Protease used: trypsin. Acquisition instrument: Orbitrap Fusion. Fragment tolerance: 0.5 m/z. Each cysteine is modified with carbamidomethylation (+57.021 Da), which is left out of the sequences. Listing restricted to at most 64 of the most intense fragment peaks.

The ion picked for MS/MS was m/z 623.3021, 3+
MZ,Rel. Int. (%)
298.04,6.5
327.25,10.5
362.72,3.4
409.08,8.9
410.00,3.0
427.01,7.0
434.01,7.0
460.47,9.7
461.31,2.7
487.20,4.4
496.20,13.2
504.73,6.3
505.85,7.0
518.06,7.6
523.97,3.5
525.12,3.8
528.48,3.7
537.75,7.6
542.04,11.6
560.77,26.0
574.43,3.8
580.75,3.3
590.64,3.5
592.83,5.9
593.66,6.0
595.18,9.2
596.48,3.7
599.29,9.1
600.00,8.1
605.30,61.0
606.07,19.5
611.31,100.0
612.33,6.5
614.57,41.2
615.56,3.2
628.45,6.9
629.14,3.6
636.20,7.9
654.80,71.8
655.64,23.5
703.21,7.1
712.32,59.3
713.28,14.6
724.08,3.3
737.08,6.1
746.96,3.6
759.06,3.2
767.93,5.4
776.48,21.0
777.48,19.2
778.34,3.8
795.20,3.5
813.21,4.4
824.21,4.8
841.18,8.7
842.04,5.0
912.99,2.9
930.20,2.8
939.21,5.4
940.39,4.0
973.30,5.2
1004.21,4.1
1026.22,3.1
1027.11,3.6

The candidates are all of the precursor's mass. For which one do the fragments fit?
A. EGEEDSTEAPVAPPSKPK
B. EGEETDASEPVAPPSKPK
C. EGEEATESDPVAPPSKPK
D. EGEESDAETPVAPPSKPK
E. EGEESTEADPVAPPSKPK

Option: A; peptide: EGEEDSTEAPVAPPSKPK. Series b and y, matched ions: 12 for A, 9 for B, 9 for C, 9 for D and 9 for E.

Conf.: very high
Fragment annotation: y6(2+) (327.25) | y10(2+) (496.20) | y11(2+) +E (560.77) | y12(2+) +T (611.31) | y13(2+) +S (654.80) | y14(2+) +D (712.32) | y16(2+) +EE (841.18) | b5-H2O (542.04) | b12-H2O(2+) (599.29)